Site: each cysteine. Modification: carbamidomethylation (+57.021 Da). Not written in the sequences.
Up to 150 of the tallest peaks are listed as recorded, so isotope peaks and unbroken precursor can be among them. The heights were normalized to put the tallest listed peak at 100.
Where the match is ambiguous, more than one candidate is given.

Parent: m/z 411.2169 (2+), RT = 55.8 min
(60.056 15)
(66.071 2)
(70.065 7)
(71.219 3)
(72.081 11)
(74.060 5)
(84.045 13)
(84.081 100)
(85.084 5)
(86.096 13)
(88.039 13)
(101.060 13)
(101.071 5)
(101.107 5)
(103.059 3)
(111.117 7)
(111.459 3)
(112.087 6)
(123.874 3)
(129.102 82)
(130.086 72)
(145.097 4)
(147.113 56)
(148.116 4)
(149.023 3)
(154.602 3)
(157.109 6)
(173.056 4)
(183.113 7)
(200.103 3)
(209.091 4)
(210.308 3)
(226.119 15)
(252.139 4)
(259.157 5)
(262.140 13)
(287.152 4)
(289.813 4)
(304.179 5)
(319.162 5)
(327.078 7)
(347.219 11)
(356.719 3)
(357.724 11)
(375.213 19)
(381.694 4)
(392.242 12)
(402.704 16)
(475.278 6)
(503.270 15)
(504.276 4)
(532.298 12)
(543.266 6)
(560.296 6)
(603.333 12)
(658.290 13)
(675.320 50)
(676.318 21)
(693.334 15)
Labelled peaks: 84.081 = Imm-K-NH3, 129.102 = y1-H2O, 130.086 = y1-NH3, 147.113 = y1, 675.320 = b6, 676.318 = b6+i, 375.213 = b3, 402.704 = precursor-NH3^2, 503.270 = b4, 88.039 = Imm-D, 262.140 = y2, 84.045 = Imm-Q-NH3, 658.290 = b6-NH3, 532.298 = a5, 347.219 = a3, 543.266 = b5-NH3, 112.087 = Imm-R-NH3, 475.278 = a4, 560.296 = b5, 101.071 = Imm-Q, 319.162 = y3, 85.084 = Imm-K-NH3+i, 101.107 = Imm-K, 304.179 = b2, 504.276 = b4+i, 252.139 = b4^2, 148.116 = y1+i, 287.152 = b2-NH3
Shortlist:
1. RFAQGDK, probability 98%
Calculated mass: 820.4192 Da
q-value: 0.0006
Order not shown by the fragments: R1-F2

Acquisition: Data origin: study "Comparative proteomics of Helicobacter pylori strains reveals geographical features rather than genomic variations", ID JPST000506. Sample details: organism: Helicobacter pylori. Digestion was done with trypsin.